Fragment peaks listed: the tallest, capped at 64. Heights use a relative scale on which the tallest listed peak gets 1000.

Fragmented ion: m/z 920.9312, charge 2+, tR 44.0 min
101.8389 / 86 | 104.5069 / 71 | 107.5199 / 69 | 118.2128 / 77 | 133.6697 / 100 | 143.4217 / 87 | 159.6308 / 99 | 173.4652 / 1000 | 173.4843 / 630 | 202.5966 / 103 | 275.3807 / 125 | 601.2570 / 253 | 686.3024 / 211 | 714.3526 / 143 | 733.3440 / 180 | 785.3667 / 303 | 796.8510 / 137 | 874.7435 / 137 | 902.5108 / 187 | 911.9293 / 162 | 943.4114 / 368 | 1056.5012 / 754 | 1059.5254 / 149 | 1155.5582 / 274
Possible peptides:
- VAEEEQVLDNLHSATDA | 0.90
Modifications: none
Chemical formula: C76H121N21O32
Theoretical neutral mass: 1839.8487 Da
Mass error: -0.4 ppm
Matched intensity: 43%
Cleavages seen: 5 of 16
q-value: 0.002
Protein match: Reticulon-like protein (rtn1, B6JZ25)
Position in protein: 17-33
Taxon: Schizosaccharomyces japonicus
Specificity: one end was not made by the enzyme
Peak annotations:
101.8389 / 86 (unknown) | 104.5069 / 71 (unknown) | 107.5199 / 69 (unknown) | 118.2128 / 77 (unknown) | 133.6697 / 100 (unknown) | 143.4217 / 87 (unknown) | 159.6308 / 99 (unknown) | 173.4652 / 1000 (unknown) | 173.4843 / 630 (unknown) | 202.5966 / 103 (unknown) | 275.3807 / 125 (unknown) | 601.2570 / 253 (y6) | 686.3024 / 211 (b6) | 714.3526 / 143 (y7) | 733.3440 / 180 (unknown) | 785.3667 / 303 (b7) | 796.8510 / 137 (unknown) | 874.7435 / 137 (unknown) | 902.5108 / 187 (unknown) | 911.9293 / 162 (p-H2O++) | 943.4114 / 368 (y9) | 1056.5012 / 754 (y10) | 1059.5254 / 149 (unknown) | 1155.5582 / 274 (y11)

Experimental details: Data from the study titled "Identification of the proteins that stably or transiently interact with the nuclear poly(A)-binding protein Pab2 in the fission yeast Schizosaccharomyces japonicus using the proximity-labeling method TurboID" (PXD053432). Sampled organism(s): Schizosaccharomyces japonicus. The sample: material: vegetative cells; genotype: parental strain (untagged); treatment: no bait (parental control); extract: streptavidin enrichment of biotinylated proteins. Protease: trypsin. MS instrument: Orbitrap Fusion | fragmentation: HCD.